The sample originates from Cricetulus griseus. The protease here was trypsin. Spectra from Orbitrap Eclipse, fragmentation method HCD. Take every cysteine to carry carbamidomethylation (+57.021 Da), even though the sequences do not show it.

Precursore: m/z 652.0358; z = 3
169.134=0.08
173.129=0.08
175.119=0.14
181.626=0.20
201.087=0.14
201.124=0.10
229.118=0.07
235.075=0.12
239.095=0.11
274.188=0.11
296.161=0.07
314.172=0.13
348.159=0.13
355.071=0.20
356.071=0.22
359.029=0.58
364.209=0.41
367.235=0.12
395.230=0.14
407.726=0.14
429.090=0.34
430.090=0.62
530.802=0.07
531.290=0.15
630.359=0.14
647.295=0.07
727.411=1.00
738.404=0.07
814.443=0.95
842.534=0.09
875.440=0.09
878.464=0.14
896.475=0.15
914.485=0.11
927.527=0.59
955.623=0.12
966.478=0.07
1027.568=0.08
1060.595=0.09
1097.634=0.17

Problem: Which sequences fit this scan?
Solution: EALVETLTGILSPVQEVR
Match confidence: 0.99

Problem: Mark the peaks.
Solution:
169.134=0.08 [unassigned]
173.129=0.08 [int LS-CO]
175.119=0.14 [y1]
181.626=0.20 [unassigned]
201.087=0.14 [b2]
201.124=0.10 [int LS]
229.118=0.07 [int VE]
235.075=0.12 [unassigned]
239.095=0.11 [unassigned]
274.188=0.11 [y2]
296.161=0.07 [b3-H2O]
314.172=0.13 [b3]
348.159=0.13 [unassigned]
355.071=0.20 [unassigned]
356.071=0.22 [unassigned]
359.029=0.58 [unassigned]
364.209=0.41 [y6++]
367.235=0.12 [unassigned]
395.230=0.14 [b4-H2O]
407.726=0.14 [y7++]
429.090=0.34 [unassigned]
430.090=0.62 [unassigned]
530.802=0.07 [unassigned]
531.290=0.15 [y4]
630.359=0.14 [y5]
647.295=0.07 [unassigned]
727.411=1.00 [y6]
738.404=0.07 [b7-H2O]
814.443=0.95 [y7]
842.534=0.09 [unassigned]
875.440=0.09 [unassigned]
878.464=0.14 [unassigned]
896.475=0.15 [b9-H2O]
914.485=0.11 [b9]
927.527=0.59 [y8]
955.623=0.12 [unassigned]
966.478=0.07 [unassigned]
1027.568=0.08 [b10]
1060.595=0.09 [unassigned]
1097.634=0.17 [y10]

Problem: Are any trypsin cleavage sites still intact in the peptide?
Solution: No site was missed.